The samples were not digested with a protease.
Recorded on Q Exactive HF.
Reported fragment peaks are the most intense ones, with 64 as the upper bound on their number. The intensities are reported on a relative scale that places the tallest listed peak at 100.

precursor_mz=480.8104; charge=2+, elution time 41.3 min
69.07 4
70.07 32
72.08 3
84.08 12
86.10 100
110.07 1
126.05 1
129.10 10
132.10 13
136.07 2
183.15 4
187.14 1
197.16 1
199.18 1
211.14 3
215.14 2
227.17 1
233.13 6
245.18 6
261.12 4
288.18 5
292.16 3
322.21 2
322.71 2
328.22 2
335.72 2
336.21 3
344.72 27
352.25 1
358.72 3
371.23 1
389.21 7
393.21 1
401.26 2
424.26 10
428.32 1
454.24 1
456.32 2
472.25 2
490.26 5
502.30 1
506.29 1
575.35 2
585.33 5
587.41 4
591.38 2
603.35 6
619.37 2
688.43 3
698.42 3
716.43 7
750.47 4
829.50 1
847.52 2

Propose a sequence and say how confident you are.
IPYKTILL
Conf.: confident, 98%

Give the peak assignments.
- y1 +L, 132.10
- y2 +L, 245.18
- y5 +KTI, 587.41
- y6 +Y, 750.47
- y7 +P, 847.52
- y7 2+, 424.26
- b2 +IP, 211.14
- b4 +YK, 502.30
- b5 +T, 603.35
- b6 +I, 716.43
- b6 2+, 358.72
- y2-H2O, 227.17
- b5-H2O, 585.33
- b6-H2O, 698.42
- a2, 183.15
- a5, 575.35
- a6, 688.43
- int(TI-CO), 187.14
- int(TI), 215.14
- int(PY-CO), 233.13
- int(PY), 261.12
- int(YK), 292.16
- int(TIL), 328.22
- int(PYK), 389.21
- int(YKT), 393.21
- int(KTIL), 456.32
- int(PYKT), 490.26
- int(YKTI), 506.29
- immonium P, 70.07
- immonium K-NH3, 84.08
- immonium L/I, 86.10
- immonium Y, 136.07